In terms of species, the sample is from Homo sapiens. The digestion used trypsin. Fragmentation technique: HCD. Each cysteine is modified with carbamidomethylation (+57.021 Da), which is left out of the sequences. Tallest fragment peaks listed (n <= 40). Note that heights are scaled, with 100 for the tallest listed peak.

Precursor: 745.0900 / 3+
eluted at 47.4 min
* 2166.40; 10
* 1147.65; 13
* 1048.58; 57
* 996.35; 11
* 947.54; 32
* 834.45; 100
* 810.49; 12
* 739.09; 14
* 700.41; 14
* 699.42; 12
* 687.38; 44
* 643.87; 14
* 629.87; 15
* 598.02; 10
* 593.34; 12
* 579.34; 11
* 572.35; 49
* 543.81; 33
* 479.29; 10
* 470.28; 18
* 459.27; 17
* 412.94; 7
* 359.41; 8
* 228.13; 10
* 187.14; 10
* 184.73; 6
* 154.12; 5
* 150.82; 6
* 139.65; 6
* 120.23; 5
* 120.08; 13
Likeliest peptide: INLRQGKFEVTIFDLGGGIR, 99%
Calculated mass: 2232.2379 Da; Precursor error: +4.6 ppm; Source protein: ADP-ribosylation factor-like protein 13B (ARL13B, Q3SXY8); Location: 58-77; Measured neutral mass: 2232.248 Da; Order not shown by the fragments: I1-N2, L3-K7, G16-R20
Annotation:
120.08,immonium F
228.13,b2+
459.27,y5+
470.28,b8-H2O++
479.29,b8++
543.81,b9++
572.35,y6+
593.34,b10++
643.87,b11++
687.38,y7+
700.41,b12++
739.09,p-H2O+++
810.49,b7+
834.45,y8+
947.54,y9+
1048.58,y10+
1147.65,y11+